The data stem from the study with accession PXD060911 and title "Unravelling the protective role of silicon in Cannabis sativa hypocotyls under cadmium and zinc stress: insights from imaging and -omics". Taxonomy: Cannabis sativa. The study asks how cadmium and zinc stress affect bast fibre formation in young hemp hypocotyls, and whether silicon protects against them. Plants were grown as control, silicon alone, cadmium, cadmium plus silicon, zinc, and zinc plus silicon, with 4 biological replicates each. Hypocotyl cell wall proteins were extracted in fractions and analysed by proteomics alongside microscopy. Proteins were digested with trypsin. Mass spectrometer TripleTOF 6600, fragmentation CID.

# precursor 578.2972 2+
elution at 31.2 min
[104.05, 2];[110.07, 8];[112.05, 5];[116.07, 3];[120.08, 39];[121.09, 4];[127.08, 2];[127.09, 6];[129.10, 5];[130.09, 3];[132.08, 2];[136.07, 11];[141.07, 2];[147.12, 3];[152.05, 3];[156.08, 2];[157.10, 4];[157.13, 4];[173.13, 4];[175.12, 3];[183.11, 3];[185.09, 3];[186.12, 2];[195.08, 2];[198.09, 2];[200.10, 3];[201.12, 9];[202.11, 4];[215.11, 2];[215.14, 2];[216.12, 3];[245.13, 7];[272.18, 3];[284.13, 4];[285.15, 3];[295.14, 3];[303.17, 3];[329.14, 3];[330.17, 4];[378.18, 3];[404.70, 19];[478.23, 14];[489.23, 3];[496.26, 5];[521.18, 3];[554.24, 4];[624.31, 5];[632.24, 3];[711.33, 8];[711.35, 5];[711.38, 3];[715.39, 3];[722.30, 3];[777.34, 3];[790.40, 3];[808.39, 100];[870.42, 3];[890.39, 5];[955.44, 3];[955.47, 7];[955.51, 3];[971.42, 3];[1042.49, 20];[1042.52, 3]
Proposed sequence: LSFPSQTGYR [0.99]
Theoretical neutral mass: 1154.5720 Da
Precursor mass error: +6.8 ppm
Bond coverage: 7 of 9
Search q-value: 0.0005
Precursor neutral mass: 1154.580 Da
Matched peaks: 175.12 -> y1, 496.26 -> y4, 624.31 -> y5, 711.35 -> y6, 808.39 -> y7, 404.70 -> y7 2+, 955.47 -> y8, 478.23 -> y8 2+, 1042.49 -> y9, 201.12 -> b2, 378.18 -> y3-NH3, 790.40 -> y7-H2O, 183.11 -> b2-H2O, 173.13 -> a2, 245.13 -> FP internal, 120.08 -> immonium F, 136.07 -> immonium Y, 121.09 -> immonium F isotope